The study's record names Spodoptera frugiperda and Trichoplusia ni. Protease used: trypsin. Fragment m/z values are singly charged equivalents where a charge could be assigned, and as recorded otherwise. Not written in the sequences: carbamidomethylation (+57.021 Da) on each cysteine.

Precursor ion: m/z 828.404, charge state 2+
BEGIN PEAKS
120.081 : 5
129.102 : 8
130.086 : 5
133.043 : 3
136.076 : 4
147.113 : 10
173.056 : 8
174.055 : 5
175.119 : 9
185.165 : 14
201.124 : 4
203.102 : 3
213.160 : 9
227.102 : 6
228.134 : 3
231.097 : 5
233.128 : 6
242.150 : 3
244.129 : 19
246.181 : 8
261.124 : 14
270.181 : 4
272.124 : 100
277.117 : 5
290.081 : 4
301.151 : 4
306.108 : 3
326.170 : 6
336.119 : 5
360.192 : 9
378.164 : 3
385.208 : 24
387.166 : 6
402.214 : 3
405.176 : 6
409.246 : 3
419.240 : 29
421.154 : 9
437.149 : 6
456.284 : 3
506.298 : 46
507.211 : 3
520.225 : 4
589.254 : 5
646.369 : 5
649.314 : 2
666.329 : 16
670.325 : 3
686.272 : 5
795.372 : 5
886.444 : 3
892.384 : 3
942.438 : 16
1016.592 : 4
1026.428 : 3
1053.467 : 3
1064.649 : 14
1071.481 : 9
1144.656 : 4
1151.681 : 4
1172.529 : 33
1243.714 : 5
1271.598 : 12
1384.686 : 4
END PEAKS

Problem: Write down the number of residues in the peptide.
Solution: Number of residues: 14.

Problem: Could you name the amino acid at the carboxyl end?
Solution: K = lysine.

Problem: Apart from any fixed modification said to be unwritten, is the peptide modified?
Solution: No, none.

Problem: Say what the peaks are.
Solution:
147.11: y(1)
246.18: y(2)
409.25: y(3)
506.30: y(4)
666.33: y(5)
795.37: y(6)
942.44: y(7)
1071.48: y(8)
1172.53: y(9)
1271.60: y(10)
1384.69: y(11)
173.06: b(2)
272.12: b(3)
385.21: b(4)
129.10: y(1)-H2O
130.09: y(1)-NH3
1053.47: y(8)-H2O
244.13: a(3)
185.17: internal VL-CO
201.12: internal VT
203.10: internal TE-CO
213.16: internal VL
231.10: internal TE
233.13: internal PY-CO
261.12: internal PY
270.18: internal GVL
277.12: internal EF
290.08: internal EC
360.19: internal PYV
378.16: internal TEF
421.15: internal CPY
437.15: internal FEC
507.21: internal TEFE
520.23: internal CPYV
120.08: imm(F)
133.04: imm(C(cam))
136.08: imm(Y)

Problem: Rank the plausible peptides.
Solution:
* DGVLVTEFECPYVK (confident)

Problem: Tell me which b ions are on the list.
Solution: b2, b3 and b4.